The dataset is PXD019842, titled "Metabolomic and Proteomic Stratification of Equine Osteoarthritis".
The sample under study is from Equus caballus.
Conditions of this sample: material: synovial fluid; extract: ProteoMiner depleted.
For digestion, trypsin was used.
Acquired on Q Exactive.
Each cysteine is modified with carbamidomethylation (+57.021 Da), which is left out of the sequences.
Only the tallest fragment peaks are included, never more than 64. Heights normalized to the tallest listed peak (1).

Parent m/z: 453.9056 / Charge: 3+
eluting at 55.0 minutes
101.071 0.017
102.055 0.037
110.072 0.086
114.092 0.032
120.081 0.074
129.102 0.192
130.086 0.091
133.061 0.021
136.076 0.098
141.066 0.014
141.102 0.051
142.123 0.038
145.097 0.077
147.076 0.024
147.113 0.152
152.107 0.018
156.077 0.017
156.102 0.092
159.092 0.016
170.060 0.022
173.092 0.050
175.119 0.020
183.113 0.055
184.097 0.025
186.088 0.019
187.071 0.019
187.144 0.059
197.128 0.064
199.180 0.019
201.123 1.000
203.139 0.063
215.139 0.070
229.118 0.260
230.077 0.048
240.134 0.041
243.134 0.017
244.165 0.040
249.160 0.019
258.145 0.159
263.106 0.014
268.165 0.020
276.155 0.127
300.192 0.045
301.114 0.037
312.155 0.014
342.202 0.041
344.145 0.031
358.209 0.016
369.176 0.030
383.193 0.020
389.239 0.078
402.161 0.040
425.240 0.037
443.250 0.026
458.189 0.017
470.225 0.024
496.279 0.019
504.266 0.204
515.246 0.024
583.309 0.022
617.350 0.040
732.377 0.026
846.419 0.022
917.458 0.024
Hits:
1. DILTANDIDIEK: high
PTMs: none; Calculated monoisotopic mass: 1358.6929 Da; Error: +1.5 ppm; Cleavages seen: 10 of 11; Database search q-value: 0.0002; From protein: Apolipoprotein D (APOD, A0A9L0SZP4); Organism: Equus caballus; Neutral mass: 1358.695 Da; Stretches of unproven order: D1-I2
Assignments: imm. E at 102.055; y1-H2O at 129.102; y1-NH3 at 130.086; internal TA-CO at 145.097; y1 at 147.113; internal TA at 173.092; internal AN at 186.088; internal LT-CO at 187.144; internal LT-H2O at 197.128; a2 at 201.123; internal LT at 215.139; b2 at 229.118; internal ND at 230.077; internal IE at 243.134; y2-H2O at 258.145; y2 at 276.155; internal AND at 301.114; b3 at 342.202; internal DID at 344.145; y3 at 389.239; internal TAND at 402.161; b4-H2O at 425.240; b4 at 443.250; internal NDID at 458.189; b5-H2O at 496.279; y4 at 504.266; y5 at 617.350; y6 at 732.377; y7 at 846.419; y8 at 917.458